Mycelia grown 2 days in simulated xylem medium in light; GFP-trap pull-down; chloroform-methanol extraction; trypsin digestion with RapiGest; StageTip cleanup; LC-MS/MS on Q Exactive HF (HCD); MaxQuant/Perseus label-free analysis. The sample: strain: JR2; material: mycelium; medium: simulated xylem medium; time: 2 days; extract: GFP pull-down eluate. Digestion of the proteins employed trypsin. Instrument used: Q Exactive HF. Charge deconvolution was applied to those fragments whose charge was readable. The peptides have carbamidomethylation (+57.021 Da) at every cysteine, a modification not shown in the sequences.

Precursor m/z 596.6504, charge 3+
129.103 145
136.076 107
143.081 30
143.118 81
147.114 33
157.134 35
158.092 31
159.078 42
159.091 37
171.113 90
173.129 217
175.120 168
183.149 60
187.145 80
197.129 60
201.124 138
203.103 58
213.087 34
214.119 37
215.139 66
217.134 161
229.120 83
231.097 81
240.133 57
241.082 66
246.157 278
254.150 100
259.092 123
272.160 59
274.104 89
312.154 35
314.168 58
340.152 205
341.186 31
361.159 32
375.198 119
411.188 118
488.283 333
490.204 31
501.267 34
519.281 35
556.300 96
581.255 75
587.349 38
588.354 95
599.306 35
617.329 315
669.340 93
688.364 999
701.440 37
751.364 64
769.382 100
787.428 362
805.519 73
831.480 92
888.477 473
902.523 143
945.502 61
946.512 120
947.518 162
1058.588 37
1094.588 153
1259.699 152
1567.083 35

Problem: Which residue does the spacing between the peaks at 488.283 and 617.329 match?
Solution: Measured gap 129.046 versus residue mass 129.043: a match to glutamate (E).

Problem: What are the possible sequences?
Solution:
1) EEVASTLGITVAELEAR (confidence 99%)

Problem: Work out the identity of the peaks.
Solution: 175.120 (y1), 246.157 (y2), 375.198 (y3), 488.283 (y4), 617.329 (y5), 688.364 (y6), 787.428 (y7), 888.477 (y8), 1058.588 (y10), 259.092 (b2), 158.092 (y1-NH3), 599.306 (y5-H2O), 241.082 (b2-H2O), 340.152 (b3-H2O), 411.188 (b4-H2O), 769.382 (b8-H2O), 231.097 (a2), 143.118 (int VA-CO), 159.078 (int AS), 171.113 (int VA), 173.129 (int TV-CO), 187.145 (int TL-CO), 197.129 (int TL-H2O), 201.124 (int TV), 215.139 (int TL), 229.120 (int EV), 254.150 (int TLG-H2O), 272.160 (int TLG)

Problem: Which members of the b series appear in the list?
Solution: b2.

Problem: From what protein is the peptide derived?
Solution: Galactokinase (BJF96_g7700, A0AA44WGI7), residues 359 to 375; it is shared, with other genes numbering 1.

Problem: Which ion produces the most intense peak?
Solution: The peak at m/z 688.364 is assigned to y6, which represents the last 6 residues (AELEAR), charge 1+.

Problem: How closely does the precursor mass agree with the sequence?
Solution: The m/z should be 596.6510 in theory, so the error is -1.1 ppm.